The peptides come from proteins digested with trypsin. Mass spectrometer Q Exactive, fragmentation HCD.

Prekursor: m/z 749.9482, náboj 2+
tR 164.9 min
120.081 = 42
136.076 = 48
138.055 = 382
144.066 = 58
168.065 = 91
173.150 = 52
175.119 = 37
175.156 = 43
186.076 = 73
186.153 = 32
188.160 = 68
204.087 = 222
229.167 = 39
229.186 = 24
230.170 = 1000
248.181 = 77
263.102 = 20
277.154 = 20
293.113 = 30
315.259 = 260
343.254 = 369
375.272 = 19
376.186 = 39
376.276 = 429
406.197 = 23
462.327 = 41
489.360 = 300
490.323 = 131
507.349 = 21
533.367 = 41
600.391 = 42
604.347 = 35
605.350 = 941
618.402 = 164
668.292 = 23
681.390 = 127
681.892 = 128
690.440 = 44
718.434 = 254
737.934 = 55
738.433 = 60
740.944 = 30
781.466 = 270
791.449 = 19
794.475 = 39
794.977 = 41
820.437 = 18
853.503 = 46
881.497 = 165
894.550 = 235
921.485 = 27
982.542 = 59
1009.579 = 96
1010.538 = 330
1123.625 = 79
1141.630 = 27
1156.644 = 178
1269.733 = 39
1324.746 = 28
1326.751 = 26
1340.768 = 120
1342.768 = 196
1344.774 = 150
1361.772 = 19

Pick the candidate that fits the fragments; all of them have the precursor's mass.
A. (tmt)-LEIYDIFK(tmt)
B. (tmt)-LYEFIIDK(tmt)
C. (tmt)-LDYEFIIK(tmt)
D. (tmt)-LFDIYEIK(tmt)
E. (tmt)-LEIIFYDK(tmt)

It's D: (tmt)-LFDIYEIK(tmt). Count the b and y ions that match: 4 for A, 4 for B, 6 for C, 14 for D and 4 for E.

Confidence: 0.99
Peak labels: {"imm F": 120.081, "imm Y": 136.076, "whole tag": 230.170, "internal FD": 263.102, "internal IY": 277.154, "internal YE": 293.113, "a1": 315.259, "b1": 343.254, "internal FDI": 376.186, "y1": 376.276, "internal IYE": 406.197, "a2": 462.327, "y2": 489.360, "b2": 490.323, "y3-H2O": 600.391, "b3": 605.350, "y3": 618.402, "a4": 690.440, "b4": 718.434, "p-H2O²⁺": 740.944, "y4": 781.466, "a5": 853.503, "b5": 881.497, "y5": 894.550, "a6": 982.542, "y6": 1009.579, "b6": 1010.538, "b7": 1123.625, "y7": 1156.644}